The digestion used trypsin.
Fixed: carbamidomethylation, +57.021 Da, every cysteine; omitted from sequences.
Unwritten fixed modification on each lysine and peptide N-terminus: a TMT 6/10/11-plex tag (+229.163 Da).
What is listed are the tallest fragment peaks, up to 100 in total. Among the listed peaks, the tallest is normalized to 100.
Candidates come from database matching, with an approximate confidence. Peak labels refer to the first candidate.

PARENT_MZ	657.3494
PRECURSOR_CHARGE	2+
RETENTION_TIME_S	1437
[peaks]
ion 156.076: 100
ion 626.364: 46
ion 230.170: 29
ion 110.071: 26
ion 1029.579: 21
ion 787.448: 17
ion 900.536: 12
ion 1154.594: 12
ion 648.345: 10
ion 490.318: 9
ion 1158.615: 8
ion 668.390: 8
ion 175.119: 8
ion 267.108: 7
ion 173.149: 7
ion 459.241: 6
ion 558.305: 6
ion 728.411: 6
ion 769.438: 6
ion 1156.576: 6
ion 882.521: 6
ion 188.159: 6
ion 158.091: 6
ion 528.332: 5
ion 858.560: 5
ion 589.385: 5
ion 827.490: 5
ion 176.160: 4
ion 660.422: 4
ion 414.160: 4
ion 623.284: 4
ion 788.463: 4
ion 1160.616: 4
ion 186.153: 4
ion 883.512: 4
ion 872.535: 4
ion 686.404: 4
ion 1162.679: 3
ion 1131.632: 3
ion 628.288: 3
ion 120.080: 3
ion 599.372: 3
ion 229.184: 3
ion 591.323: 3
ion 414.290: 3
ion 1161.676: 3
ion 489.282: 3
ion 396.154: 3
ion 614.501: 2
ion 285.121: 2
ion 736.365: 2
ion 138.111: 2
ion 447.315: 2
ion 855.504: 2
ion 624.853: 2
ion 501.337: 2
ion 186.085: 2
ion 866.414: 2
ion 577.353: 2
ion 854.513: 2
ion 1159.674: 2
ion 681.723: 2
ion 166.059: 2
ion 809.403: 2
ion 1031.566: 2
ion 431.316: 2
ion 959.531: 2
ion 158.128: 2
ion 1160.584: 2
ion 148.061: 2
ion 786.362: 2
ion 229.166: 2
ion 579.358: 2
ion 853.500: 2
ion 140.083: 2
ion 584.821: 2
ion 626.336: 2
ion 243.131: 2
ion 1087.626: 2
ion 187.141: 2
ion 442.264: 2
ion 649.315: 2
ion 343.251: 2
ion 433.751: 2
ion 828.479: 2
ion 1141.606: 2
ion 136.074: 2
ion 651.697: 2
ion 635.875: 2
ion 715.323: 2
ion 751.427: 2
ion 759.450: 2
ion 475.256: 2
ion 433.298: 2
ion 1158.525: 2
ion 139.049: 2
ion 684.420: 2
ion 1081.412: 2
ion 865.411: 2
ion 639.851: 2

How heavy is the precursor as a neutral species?
Evaluating 2 × (m/z − 1.00728) gives 1312.684 Da.

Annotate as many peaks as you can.
156.08 = y1, 230.17 = tag ion, 110.07 = imm. H, 1029.58 = b8, 787.45 = b6, 900.54 = b7, 648.35 = precursor-H2O²⁺, 1158.62 = b9, 668.39 = b5-H2O, 267.11 = y2-H2O, 769.44 = b6-H2O, 882.52 = b7-H2O, 158.09 = AN-CO internal, 528.33 = b3, 414.16 = y3, 883.51 = b7-NH3, 872.54 = a7, 686.40 = b5, 628.29 = y5, 599.37 = b4, 414.29 = b2, 396.15 = y3-H2O, 285.12 = y2, 186.09 = AN internal, 786.36 = y7, 243.13 = LE internal, 343.25 = b1, 1141.61 = b9-NH3, 715.32 = y6, 759.45 = a6

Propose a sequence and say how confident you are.
1. LANASTLEEH (confidence 0.99)

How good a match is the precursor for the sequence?
The mass error is +1.3 ppm, as the calculated m/z is 657.3486.

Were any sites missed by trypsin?
None present.

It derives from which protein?
Uncharacterized protein (HaLaN_13955, A0A699ZNA9, Haematococcus lacustris), residues 27 to 36; it is shared, with other genes numbering 1.